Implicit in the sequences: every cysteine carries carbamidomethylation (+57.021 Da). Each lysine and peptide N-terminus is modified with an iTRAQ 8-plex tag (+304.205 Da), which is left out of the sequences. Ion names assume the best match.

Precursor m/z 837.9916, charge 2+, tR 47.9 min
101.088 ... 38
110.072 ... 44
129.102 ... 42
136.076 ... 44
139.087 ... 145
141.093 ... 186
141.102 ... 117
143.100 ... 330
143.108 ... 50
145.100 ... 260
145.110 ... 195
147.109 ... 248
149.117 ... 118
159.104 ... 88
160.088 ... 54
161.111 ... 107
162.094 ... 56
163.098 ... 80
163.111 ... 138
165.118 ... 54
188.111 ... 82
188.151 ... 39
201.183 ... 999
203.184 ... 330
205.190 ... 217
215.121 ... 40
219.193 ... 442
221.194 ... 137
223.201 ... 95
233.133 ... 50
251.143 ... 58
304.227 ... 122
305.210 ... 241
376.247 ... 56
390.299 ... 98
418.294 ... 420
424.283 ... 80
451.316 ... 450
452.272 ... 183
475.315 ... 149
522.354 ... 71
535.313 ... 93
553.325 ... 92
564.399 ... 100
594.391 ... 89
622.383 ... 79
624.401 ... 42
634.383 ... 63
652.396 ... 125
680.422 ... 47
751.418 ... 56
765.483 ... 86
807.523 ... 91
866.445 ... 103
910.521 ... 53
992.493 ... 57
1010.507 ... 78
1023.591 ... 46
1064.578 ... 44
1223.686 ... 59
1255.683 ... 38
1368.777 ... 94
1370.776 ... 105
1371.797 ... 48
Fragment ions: 451.316 y1 | 305.210 whole tag | 452.272 b1 | 652.396 b3 | 535.313 b2-H2O | 553.325 b2 | 765.483 b4 | 424.283 a1 | 522.354 y2 | 634.383 b3-H2O | 910.521 y6 | 680.422 y4 | 1023.591 y7 | 1064.578 b7-H2O | 624.401 a3
First choice: FTVLTESAAK
Confidence in the match: 0.99
PTMs: only the fixed ones
Elemental formula: C62[13C]14H127N17[15N]2O22
Mass error: -7.6 ppm
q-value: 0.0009
From protein: Neurofilament light polypeptide (NEFL, P07196)
Taxon: Homo sapiens

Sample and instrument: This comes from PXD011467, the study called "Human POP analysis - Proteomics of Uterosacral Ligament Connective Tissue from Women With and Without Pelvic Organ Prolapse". The biological source of the sample is Homo sapiens. The study looks for proteins that differ in uterosacral ligament connective tissue between women with pelvic organ prolapse and control women. Tissue from four prolapse patients and four controls was labelled with iTRAQ, and the labelled samples were pooled and analysed together; candidates were checked by western blot. Conditions of this sample: material: uterosacral ligament connective tissue. Proteins were cut into peptides with trypsin. Tandem mass spectra were obtained on Q Exactive.